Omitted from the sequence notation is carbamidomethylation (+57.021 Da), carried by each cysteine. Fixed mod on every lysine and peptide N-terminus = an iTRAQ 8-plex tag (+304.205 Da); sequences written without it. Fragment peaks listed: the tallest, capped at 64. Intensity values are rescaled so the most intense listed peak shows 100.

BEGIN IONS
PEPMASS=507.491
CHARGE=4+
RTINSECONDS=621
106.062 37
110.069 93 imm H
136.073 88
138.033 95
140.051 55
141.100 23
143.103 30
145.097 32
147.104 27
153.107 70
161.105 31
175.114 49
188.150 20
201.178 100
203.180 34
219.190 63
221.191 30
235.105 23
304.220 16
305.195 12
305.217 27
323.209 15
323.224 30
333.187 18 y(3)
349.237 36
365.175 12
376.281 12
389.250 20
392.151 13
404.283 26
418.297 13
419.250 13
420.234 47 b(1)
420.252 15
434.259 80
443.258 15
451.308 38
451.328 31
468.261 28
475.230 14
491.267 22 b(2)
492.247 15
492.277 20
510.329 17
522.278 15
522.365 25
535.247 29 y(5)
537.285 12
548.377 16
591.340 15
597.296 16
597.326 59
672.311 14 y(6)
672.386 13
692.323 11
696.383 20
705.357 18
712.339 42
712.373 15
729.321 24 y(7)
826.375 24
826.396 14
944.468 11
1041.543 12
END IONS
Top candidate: DATTDFEDVGHSDSAR - probable, 90%
Modifications: only the fixed ones; Molecular formula: C76[13C]7H127N24[15N]O34; Calculated mass: 2025.9182 Da; Cleavages seen: 6 of 15; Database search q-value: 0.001; Order not fixed by the main ion series: T3-V9, S12-D13, S14-R16

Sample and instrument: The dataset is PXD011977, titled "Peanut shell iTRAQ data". Taxonomy: Arachis hypogaea. Sample conditions: run type: fraction series; material: shell; extract: high-pH reversed-phase peptide fraction; itraq channels: mixed treatment conditions. Digestion: trypsin. Which instrument? TripleTOF 5600.